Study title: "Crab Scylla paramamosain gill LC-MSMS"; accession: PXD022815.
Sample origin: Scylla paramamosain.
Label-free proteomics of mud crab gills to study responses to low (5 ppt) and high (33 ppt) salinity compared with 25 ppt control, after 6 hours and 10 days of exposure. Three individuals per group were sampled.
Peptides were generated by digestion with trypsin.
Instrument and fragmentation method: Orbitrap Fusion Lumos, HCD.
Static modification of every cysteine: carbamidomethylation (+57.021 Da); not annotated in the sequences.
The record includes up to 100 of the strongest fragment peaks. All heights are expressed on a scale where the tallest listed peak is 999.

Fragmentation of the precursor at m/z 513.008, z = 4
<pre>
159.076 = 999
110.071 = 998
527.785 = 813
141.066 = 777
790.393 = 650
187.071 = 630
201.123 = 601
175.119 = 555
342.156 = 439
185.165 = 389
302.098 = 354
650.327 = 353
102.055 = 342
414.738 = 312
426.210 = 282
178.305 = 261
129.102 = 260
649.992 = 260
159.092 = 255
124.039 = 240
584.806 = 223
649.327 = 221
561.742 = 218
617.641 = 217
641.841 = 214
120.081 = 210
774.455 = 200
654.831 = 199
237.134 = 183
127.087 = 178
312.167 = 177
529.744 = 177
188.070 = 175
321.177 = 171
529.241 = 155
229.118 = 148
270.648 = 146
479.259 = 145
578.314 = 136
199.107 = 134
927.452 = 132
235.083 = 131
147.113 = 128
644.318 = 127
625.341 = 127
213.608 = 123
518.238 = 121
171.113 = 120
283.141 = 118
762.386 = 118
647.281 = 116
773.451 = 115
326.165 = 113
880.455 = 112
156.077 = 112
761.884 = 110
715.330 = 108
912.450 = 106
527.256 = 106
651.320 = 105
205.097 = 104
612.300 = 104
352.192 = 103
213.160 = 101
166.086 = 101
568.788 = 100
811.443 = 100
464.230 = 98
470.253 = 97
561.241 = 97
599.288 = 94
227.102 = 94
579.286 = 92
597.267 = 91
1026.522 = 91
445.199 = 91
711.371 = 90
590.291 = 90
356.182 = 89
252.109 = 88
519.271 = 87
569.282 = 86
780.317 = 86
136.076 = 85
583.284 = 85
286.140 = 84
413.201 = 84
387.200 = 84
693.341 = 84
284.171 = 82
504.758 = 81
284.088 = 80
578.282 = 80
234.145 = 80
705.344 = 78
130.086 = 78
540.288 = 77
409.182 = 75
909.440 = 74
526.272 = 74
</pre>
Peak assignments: 175.119 (y1), 387.200 (y3), 414.738 (y7++), 479.259 (y8++), 527.785 (y9++), 352.192 (y9+++), 584.806 (y10++), 649.327 (y11++), 761.884 (y13++), 617.641 (y16+++), 649.992 (y17+++), 199.107 (b2), 527.256 (b5), 526.272 (y4-NH3), 625.341 (y5-NH3), 811.443 (y7-NH3), 470.253 (y8-H2O++), 519.271 (y9-NH3++), 171.113 (a2), 413.201 (int PESV), 426.210 (int PGRD), 651.320 (int PGRDPQ), 102.055 (Imm-E), 650.327 (y17+++ M+1), 762.386 (y13++ M+1)
First choice: TPGRDPQENPESVVRPDR, 99%
PTMs: none; Elemental formula: C84H137N29O31; Calculated mass: 2048.0035 Da; Explained intensity: 27%; Cleavages seen: 10 of 17; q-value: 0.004; Protein match: Ras-related protein Rab-10 (O3P69_000899, A0AAW0USH7); Precursor neutral mass: 2048.003 Da; Stretches of unproven order: G3-D5, P6-Q7, S12-R15, P16-D17